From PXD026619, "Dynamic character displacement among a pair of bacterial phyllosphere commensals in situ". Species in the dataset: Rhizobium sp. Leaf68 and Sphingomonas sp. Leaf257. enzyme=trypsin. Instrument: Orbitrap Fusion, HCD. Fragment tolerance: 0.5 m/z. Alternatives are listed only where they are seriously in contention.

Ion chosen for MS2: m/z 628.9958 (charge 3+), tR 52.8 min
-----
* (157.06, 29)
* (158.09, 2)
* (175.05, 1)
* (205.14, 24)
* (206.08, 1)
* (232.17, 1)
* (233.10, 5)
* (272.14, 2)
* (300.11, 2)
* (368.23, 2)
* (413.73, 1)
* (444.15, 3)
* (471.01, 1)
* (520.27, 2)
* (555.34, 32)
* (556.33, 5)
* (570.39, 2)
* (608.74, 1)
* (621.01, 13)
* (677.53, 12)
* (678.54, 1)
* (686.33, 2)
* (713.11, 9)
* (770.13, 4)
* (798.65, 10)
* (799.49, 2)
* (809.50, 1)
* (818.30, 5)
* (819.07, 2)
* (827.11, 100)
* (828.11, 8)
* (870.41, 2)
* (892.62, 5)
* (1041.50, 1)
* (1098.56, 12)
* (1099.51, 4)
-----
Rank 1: TMGGNAITQANRDPLLGR - almost certain, 99%
Theoretical neutral mass: 1883.9636 Da
Backbone bonds with an ion: 8 of 17
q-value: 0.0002
Precursor neutral mass: 1883.966 Da
What each peak is: 555.34 is y(5); 621.01 is y(11)^2; 677.53 is y(12)^2 +I; 713.11 is y(13)^2 +A; 770.13 is y(14)^2 +N; 798.65 is y(15)^2 +G; 827.11 is y(16)^2 +G; 892.62 is y(17)^2 +M; 233.10 is b(2) +TM; 157.06 is y(1)-H2O; 444.15 is b(5)-NH3; 205.14 is a(2); 556.33 is y(5) iso1